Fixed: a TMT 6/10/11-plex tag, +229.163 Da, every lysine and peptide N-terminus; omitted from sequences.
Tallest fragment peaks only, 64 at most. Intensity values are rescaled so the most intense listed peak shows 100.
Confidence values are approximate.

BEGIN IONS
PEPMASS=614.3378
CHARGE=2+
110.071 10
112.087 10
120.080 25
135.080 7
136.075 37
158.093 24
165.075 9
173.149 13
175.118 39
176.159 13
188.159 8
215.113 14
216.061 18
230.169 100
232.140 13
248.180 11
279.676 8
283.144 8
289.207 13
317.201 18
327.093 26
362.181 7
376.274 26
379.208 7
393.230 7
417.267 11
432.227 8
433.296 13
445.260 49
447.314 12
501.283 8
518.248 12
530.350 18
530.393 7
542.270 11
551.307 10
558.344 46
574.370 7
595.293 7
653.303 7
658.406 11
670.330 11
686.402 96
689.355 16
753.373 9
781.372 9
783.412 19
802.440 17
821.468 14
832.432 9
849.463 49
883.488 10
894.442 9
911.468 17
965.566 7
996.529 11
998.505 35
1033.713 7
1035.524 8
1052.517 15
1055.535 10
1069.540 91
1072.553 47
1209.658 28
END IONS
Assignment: SQLQYFGR (99%)
Precursor error: -0.0 ppm | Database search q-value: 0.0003 | Precursor neutral mass: 1226.661 Da | Residues the ladder does not order: none
Identified fragments: 230.169 is cleaved tag, 686.402 is b4, 445.260 is b2, 849.463 is b5, 558.344 is b3, 175.118 is y1, 136.075 is immonium Y, 120.080 is immonium F, 158.093 is y1-NH3, 783.412 is y6, 317.201 is b1, 530.350 is a3, 911.468 is y7, 821.468 is a5, 215.113 is y2-NH3, 289.207 is a1, 232.140 is y2, 542.270 is y4, 658.406 is a4, 996.529 is b6, 670.330 is y5, 417.267 is a2, 112.087 is immonium R-NH3, 894.442 is y7-NH3, 832.432 is b5-NH3, 653.303 is y5-NH3, 362.181 is y3-NH3, 379.208 is y3

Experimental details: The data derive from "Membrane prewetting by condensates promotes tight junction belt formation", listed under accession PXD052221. Organism(s): Canis lupus familiaris. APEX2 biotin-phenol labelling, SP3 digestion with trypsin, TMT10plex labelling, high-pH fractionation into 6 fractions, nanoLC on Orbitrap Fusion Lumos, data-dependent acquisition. Sample details: strain: MDCK-II. Proteins were subjected to digestion with trypsin. Data acquired on Orbitrap Fusion Lumos.